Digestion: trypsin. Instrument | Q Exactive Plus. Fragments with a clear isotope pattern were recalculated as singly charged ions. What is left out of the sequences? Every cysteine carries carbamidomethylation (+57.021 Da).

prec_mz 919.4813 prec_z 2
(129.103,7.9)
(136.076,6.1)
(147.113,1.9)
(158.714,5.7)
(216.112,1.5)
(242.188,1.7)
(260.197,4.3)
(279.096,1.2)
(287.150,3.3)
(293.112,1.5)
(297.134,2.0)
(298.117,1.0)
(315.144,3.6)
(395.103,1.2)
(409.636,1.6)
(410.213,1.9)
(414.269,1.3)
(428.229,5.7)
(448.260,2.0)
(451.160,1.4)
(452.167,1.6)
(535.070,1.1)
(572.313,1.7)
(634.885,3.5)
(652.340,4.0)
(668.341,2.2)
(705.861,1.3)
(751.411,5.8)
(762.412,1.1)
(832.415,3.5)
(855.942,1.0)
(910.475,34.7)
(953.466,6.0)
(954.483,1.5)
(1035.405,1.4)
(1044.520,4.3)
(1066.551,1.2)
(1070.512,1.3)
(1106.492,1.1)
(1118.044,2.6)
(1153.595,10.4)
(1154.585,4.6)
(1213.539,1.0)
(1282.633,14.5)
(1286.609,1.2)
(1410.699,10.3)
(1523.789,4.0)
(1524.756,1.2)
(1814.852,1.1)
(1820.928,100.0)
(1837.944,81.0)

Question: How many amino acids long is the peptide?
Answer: 16 amino acid residues.

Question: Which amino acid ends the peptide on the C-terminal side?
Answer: Lysine (K).

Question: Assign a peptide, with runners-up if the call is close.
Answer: QWLKESISDVGFGMLK
Confidence in the match: near certain, 99%

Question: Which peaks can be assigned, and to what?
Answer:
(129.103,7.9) [y1-H2O]
(136.076,6.1) [?]
(147.113,1.9) [y1]
(158.714,5.7) [?]
(216.112,1.5) [?]
(242.188,1.7) [y2-H2O]
(260.197,4.3) [y2]
(279.096,1.2) [?]
(287.150,3.3) [a2]
(293.112,1.5) [?]
(297.134,2.0) [b2-H2O]
(298.117,1.0) [b2-NH3]
(315.144,3.6) [b2]
(395.103,1.2) [?]
(409.636,1.6) [?]
(410.213,1.9) [b3-H2O]
(414.269,1.3) [?]
(428.229,5.7) [b3]
(448.260,2.0) [y4]
(451.160,1.4) [?]
(452.167,1.6) [?]
(535.070,1.1) [?]
(572.313,1.7) [?]
(634.885,3.5) [?]
(652.340,4.0) [y6]
(668.341,2.2) [b5-NH3]
(705.861,1.3) [y13²⁺]
(751.411,5.8) [y7]
(762.412,1.1) [y14²⁺]
(832.415,3.5) [?]
(855.942,1.0) [?]
(910.475,34.7) [precursor-H2O²⁺]
(953.466,6.0) [y9]
(954.483,1.5) [?]
(1035.405,1.4) [?]
(1044.520,4.3) [?]
(1066.551,1.2) [y10]
(1070.512,1.3) [b9-NH3]
(1106.492,1.1) [?]
(1118.044,2.6) [?]
(1153.595,10.4) [y11]
(1154.585,4.6) [?]
(1213.539,1.0) [?]
(1282.633,14.5) [y12]
(1286.609,1.2) [?]
(1410.699,10.3) [?]
(1523.789,4.0) [y14]
(1524.756,1.2) [?]
(1814.852,1.1) [?]
(1820.928,100.0) [?]
(1837.944,81.0) [precursor]